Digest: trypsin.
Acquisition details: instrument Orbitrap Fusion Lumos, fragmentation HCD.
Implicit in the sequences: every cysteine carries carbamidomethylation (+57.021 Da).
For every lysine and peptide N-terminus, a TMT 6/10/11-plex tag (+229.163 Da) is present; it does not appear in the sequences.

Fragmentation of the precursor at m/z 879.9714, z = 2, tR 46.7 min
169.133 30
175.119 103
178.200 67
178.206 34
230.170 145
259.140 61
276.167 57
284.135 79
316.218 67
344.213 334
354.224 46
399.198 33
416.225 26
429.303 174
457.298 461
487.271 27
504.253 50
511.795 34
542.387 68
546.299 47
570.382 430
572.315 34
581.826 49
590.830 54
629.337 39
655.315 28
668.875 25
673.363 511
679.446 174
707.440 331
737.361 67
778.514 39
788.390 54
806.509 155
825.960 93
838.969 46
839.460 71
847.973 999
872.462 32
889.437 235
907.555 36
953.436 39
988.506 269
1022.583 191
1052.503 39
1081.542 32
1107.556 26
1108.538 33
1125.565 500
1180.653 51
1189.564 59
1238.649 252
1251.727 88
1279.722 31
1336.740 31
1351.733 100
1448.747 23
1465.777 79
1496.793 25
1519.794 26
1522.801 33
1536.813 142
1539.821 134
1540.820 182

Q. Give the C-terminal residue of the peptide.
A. R (arginine).

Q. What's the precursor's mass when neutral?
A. M = (m/z − 1.00728) × 2 = 1757.928 Da.

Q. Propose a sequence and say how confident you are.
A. NLLHVTDTGVGM[+15.9949]TR (firm, 99%)

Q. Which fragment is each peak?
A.
- y1, 175.119
- intact tag, 230.170
- y2-NH3, 259.140
- y2, 276.167
- a1, 316.218
- b1, 344.213
- y4-CH4SO, 416.225
- a2, 429.303
- b2, 457.298
- b7++, 511.795
- a3, 542.387
- b3, 570.382
- y6-CH4SO, 572.315
- b9-H2O++, 581.826
- b9++, 590.830
- b11++, 668.875
- y7-CH4SO, 673.363
- a4, 679.446
- b4, 707.440
- y7, 737.361
- a5, 778.514
- y8-CH4SO, 788.390
- b5, 806.509
- p-CH4SO++, 847.973
- y9-CH4SO, 889.437
- b6, 907.555
- y9, 953.436
- y10-CH4SO, 988.506
- b7, 1022.583
- y10, 1052.503
- y11-CH4SO, 1125.565
- b9, 1180.653
- y11, 1189.564
- y12-CH4SO, 1238.649
- a10, 1251.727
- b10, 1279.722
- b11, 1336.740
- y13-CH4SO, 1351.733
- b12-H2O, 1465.777

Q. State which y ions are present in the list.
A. y1, y2, y7, y9, y10 and y11.

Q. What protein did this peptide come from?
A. Endoplasmin (Hsp90b1, P08113), residues 143 to 156.

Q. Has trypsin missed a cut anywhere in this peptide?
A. Missed cleavages: none.